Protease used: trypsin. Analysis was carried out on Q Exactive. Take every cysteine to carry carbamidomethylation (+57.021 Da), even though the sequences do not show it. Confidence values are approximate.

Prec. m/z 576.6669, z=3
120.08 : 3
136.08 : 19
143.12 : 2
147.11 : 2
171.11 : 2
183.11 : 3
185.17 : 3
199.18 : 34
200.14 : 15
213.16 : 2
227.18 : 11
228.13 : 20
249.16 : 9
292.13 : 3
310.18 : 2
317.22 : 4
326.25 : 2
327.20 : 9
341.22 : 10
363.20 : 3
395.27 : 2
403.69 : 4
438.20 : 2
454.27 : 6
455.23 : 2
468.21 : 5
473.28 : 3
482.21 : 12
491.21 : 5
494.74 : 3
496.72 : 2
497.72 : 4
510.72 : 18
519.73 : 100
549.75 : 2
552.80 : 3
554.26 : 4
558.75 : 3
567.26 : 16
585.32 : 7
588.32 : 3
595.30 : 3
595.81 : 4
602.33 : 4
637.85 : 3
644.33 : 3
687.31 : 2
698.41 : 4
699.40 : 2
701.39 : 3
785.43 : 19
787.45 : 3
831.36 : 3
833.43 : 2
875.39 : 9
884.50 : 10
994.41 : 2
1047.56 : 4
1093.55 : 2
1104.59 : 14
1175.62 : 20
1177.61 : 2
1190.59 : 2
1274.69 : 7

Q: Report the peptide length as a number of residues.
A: 16 residues in total.

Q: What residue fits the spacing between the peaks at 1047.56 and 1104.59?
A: The separation is 57.03, consistent with glycine (G) at residue mass 57.02.

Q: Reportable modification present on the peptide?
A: The answer is no.

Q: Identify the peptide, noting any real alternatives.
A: IINLVAGYVSIMHGLK [confident]

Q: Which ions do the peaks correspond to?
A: a2 at 199.18, int. VAG at 228.13, y11 at 1175.62, immonium Y at 136.08, y7 at 785.43, y10 at 1104.59, b2 at 227.18, y8 at 884.50, b3 at 341.22, int. NLV at 327.20, y5 at 585.32, y4 at 454.27, y3 at 317.22, y9 at 1047.56, y6 at 698.41, y12++ at 637.85, int. AGY at 292.13, y11++ at 588.32, y10++ at 552.80, y1 at 147.11

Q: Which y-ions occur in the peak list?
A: y1, y3, y4, y5, y6, y7, y8, y9, y10, y11 and y12.

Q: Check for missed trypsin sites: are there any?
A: No, none.